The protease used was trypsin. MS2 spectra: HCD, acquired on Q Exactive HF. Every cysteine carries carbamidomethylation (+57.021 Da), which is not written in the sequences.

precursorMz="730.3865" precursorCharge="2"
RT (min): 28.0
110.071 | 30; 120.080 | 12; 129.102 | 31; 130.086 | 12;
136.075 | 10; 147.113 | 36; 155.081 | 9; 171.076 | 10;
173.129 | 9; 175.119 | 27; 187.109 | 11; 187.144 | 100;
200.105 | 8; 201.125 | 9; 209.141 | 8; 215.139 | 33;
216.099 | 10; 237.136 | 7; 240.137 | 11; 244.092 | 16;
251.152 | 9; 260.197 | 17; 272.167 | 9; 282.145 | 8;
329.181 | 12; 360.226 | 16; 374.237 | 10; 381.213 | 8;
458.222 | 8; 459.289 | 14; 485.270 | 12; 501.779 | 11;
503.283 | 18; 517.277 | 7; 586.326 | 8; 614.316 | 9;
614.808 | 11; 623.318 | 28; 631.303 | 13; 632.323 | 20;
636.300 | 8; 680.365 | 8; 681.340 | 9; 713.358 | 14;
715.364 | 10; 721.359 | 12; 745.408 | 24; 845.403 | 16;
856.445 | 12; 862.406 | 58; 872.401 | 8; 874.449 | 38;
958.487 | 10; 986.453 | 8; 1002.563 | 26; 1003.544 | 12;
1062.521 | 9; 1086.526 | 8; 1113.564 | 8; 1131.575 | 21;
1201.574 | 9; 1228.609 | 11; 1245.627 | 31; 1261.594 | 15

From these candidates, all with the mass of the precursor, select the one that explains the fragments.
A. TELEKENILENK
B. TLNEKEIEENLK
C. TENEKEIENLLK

Candidate B.

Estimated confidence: 99%
Fragment assignments: 129.102: y1-H2O, 130.086: y1-NH3, 147.113: y1, 187.144: a2, 215.139: b2, 216.099: internal NE-CO, 244.092: internal NE, 260.197: y2, 329.181: b3, 374.237: y3, 458.222: b4, 485.270: y4-H2O, 501.779: y8(2+), 503.283: y4, 586.326: b5, 614.316: y5-H2O, 614.808: y10-NH3(2+), 623.318: y10(2+), 632.323: y5, 715.364: b6, 745.408: y6, 856.445: y7-H2O, 874.449: y7, 1086.526: b9, 1113.564: y9-H2O, 1131.575: y9, 1228.609: y10-NH3, 1245.627: y10